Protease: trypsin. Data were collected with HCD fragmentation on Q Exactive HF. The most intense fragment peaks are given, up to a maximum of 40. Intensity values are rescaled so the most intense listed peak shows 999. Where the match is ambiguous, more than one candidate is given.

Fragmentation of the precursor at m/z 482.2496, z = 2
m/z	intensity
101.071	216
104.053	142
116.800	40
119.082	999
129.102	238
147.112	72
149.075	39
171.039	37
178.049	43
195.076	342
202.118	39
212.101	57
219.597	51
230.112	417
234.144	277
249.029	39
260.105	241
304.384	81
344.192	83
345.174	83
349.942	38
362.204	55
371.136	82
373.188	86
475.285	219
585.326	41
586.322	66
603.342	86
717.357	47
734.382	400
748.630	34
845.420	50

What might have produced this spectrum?
TQMQLQSK [99%]

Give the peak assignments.
147.112	y1
234.144	y2
362.204	y3
475.285	y4
603.342	y5
734.382	y6
230.112	b2
129.102	y1-H2O
344.192	y3-H2O
345.174	y3-NH3
586.322	y5-NH3
717.357	y6-NH3
845.420	y7-NH3
212.101	b2-H2O
202.118	a2
260.105	int QM
373.188	int MQL
101.071	Imm-Q
104.053	Imm-M

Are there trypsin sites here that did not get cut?
No, none.

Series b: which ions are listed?
b2.

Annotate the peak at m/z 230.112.
You are looking at b2 at m/z 230.112, which corresponds to the first 2 residues (TQ), charge 1+.

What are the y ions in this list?
y1, y2, y3, y4, y5 and y6.